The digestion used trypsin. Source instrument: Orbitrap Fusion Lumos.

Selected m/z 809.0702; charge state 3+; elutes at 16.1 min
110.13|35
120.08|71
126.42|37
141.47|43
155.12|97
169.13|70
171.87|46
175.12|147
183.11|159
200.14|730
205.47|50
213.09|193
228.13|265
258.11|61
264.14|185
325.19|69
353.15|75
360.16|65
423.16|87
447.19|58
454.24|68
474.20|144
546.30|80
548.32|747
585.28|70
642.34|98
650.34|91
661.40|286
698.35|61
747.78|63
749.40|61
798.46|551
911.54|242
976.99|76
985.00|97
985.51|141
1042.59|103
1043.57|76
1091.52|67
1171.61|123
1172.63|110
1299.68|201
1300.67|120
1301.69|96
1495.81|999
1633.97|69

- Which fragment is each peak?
  120.08 F immonium, 175.12 y1, 200.14 a2, 213.09 DP internal, 228.13 b2, 258.11 QE internal, 325.19 PVQ internal, 360.16 PDF internal, 474.20 PDFN internal, 548.32 y4, 650.34 y10 2+, 661.40 y5, 698.35 PVQEMI internal, 798.46 y6, 911.54 y7, 985.00 y16 2+, 1042.59 y8, 1171.61 y9, 1299.68 y10, 1495.81 y12

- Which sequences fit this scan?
  NLNDPDFNPVQEMIHLPIYR, probability 99%

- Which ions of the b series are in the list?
  b2.

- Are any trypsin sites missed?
  None.

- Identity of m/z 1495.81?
  The ion y12 gives the peak at m/z 1495.81; it corresponds to the last 12 residues (PVQEMIHLPIYR), charge 1+.